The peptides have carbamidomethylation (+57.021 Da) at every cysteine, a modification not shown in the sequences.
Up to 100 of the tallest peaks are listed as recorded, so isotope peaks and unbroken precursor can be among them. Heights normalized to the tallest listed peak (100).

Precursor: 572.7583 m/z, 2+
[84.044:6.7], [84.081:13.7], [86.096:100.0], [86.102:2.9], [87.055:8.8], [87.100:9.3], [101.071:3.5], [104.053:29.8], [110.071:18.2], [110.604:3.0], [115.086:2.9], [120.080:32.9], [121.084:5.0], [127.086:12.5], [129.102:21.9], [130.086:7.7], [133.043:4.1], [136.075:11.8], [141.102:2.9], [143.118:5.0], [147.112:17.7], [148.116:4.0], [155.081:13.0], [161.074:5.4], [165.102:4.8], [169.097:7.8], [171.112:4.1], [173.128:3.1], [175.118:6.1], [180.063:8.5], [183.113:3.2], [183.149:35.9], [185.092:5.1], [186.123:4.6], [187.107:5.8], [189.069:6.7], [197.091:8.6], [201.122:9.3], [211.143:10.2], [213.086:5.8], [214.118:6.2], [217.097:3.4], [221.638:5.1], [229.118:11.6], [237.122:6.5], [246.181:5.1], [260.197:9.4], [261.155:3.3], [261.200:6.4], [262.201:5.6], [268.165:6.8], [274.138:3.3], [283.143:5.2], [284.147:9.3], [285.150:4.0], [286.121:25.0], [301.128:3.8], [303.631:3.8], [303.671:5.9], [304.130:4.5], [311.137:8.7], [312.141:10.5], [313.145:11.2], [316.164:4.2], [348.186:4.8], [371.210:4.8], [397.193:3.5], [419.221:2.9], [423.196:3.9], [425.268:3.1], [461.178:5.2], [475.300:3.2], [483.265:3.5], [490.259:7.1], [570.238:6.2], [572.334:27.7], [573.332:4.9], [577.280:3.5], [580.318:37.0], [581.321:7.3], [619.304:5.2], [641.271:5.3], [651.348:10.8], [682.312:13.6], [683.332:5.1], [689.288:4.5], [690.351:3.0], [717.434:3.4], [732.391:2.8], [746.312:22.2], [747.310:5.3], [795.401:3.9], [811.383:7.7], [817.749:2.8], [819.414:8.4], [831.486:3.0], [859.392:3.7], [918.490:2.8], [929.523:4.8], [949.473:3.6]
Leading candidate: MGPLGLDHM[Oxidation]AS
Est. probability: 65%
Measured neutral mass: 1143.502 Da
What each peak is: 86.096 is imm(L/I) | 87.100 is imm(L/I) 13C | 104.053 is imm(M) | 110.071 is imm(H) | 161.074 is a2 | 189.069 is b2 | 268.165 is int. GPL | 286.121 is b3 | 423.196 is int. GLDH | 461.178 is y4 | 682.312 is y7-64 | 689.288 is y6 | 746.312 is y7 | 747.310 is y7 13C | 795.401 is y8-64 | 859.392 is y8 | 949.473 is y10-64

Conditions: Species in the dataset: Caenorhabditis elegans and Homo sapiens. Digestion was done with trypsin. Spectra from Q Exactive HF, fragmentation method HCD.